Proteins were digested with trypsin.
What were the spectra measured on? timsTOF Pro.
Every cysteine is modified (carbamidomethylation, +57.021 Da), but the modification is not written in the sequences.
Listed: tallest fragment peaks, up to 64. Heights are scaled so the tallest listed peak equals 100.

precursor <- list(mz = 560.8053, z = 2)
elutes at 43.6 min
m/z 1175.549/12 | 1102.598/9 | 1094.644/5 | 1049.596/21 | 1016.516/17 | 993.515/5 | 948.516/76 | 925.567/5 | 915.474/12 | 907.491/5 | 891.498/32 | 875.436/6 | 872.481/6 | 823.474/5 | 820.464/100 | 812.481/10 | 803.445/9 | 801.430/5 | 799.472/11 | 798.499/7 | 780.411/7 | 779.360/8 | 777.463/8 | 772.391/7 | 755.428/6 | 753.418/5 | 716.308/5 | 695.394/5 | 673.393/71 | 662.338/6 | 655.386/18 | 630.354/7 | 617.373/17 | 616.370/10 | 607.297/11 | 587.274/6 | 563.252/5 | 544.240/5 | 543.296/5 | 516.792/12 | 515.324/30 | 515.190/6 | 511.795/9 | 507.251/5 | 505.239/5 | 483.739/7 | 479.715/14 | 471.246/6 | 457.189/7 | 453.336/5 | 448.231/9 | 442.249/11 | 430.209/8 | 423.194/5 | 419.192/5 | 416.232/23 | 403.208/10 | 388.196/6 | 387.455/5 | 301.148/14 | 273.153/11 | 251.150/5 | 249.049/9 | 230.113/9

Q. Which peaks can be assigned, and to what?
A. y5 at 515.324, y6 at 616.370, y7 at 673.393, y8 at 820.464, y9 at 891.498, y10 at 948.516, b3 at 230.113, b4 at 301.148, b6 at 505.239, y7-H2O at 655.386, y8-NH3 at 803.445, b5-H2O at 430.209, a4 at 273.153

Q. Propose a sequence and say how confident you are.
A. ATGAFGTVLAGR - 99%

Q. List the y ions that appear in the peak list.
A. y5, y6, y7, y8, y9 and y10.

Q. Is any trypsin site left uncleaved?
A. No missed sites.